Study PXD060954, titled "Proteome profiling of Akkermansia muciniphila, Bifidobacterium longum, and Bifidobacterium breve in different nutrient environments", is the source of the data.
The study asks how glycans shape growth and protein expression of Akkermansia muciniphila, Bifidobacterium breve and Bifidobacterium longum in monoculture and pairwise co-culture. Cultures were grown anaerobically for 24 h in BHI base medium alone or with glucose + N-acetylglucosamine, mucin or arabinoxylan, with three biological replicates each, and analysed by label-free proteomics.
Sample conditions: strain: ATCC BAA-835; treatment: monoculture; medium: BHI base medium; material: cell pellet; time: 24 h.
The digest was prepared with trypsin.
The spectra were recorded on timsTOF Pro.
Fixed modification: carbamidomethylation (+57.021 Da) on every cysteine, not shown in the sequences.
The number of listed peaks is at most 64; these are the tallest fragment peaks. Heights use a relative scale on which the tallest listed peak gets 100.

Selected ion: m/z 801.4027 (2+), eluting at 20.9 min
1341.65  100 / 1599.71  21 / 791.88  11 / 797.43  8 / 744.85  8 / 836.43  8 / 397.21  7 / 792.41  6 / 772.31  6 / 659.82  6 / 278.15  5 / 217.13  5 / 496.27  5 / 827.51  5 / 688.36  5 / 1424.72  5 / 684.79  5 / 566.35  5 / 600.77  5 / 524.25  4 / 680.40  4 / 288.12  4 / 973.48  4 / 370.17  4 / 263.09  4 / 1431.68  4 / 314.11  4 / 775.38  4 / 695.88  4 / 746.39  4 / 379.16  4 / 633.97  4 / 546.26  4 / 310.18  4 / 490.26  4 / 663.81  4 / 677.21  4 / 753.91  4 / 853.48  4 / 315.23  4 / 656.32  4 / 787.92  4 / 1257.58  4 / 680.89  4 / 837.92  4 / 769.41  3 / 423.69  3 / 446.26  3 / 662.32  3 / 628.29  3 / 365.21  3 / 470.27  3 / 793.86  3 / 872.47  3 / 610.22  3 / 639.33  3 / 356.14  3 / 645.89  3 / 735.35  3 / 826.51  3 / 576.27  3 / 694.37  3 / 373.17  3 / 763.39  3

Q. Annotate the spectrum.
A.
  310.18 y2
  397.21 y3
  496.27 y4
  797.43 y7
  1341.65 y11
  744.85 y12++
  662.32 y11-H2O++
  792.41 p-H2O++

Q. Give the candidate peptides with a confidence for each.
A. IFPM(ox)WNSTIVSYK
Probability correct: 99%